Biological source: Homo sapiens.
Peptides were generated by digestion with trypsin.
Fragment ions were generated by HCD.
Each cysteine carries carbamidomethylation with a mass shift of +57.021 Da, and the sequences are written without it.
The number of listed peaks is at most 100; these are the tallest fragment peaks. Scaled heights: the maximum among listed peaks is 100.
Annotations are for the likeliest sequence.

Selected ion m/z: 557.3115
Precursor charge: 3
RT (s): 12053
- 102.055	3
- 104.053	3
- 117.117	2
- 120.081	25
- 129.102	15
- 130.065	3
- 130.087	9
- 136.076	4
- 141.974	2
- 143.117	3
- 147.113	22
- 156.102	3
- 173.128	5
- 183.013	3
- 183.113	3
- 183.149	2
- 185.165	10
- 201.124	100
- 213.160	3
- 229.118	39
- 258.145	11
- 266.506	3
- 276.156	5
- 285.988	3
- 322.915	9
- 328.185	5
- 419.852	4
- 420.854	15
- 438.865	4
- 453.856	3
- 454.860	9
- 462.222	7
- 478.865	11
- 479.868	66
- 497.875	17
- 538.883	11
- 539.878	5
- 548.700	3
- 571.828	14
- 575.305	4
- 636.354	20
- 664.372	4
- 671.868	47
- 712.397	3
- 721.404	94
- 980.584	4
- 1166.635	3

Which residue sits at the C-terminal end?
Lysine, written K.

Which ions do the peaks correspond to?
y_1 +K 147.113
y_2 +E 276.156
y_4 +GE 462.222
y_5 +L 575.305
y_10++ 571.828
y_11++ +E 636.354
y_12++ +A 671.868
y_13++ +V 721.404
b_2 +DI 229.118
b_3 +V 328.185
y_1-H2O 129.102
y_1-NH3 130.087
y_2-H2O 258.145
y_13-H2O++ 712.397
a_2 201.124
int. IV-CO 185.165
int. IV 213.160
imm E 102.055

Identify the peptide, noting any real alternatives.
DIVAEGLRQLLGEEK
Posterior probability: 99%

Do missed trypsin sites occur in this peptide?
The missed-cleavage count is 1, with no cut after R8.

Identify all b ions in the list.
b2 and b3.